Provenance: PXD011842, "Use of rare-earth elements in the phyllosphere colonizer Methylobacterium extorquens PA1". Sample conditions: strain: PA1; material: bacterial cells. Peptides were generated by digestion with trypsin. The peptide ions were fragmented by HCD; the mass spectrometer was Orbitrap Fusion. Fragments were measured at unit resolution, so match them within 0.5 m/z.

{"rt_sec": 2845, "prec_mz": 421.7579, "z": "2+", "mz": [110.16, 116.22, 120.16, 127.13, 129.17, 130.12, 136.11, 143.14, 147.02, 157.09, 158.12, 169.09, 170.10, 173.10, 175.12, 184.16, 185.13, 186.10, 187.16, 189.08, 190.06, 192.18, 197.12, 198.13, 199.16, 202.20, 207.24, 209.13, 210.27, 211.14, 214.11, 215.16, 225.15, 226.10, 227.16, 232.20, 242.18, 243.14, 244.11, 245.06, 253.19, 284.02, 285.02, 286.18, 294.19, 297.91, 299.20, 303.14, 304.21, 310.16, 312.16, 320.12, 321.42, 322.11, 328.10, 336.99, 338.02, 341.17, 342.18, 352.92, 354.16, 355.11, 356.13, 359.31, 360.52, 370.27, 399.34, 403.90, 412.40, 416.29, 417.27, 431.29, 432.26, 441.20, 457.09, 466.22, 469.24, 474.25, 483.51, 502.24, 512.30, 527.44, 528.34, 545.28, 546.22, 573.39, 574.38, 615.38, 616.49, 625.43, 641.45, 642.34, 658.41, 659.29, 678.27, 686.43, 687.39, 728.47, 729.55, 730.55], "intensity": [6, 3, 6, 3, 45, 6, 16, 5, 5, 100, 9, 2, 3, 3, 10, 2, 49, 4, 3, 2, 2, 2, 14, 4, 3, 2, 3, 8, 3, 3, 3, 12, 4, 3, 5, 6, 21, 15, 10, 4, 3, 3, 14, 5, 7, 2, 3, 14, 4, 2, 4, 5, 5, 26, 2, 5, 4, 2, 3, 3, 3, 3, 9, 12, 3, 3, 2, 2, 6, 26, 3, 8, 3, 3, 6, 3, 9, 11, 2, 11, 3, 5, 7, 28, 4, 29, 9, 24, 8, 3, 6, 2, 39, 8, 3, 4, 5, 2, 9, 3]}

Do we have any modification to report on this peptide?
No reportable modification.

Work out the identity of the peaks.
m/z 157.09: a2
m/z 185.13: b2
m/z 658.41: y6
m/z 545.28: y5
m/z 416.29: y4
m/z 303.14: y3
m/z 215.16: y2-17
m/z 175.12: y1
m/z 729.55: y7
m/z 659.29: y6 13C
m/z 232.20: y2
m/z 546.22: y5 13C
m/z 417.27: y4 13C
m/z 730.55: y7 13C

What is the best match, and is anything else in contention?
{"LALEIAGR": "very high"}

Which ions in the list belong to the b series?
b2.

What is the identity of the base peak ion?
The ion a2 accounts for m/z 157.09: the first 2 residues (LA), charge 1+, minus CO.

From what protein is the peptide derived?
Cytochrome P450 (KEC54_07170, A0AAX3WMC7), residues 160 to 167; number of other genes with the same peptide: 1.

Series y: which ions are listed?
y1, y2, y3, y4, y5, y6 and y7.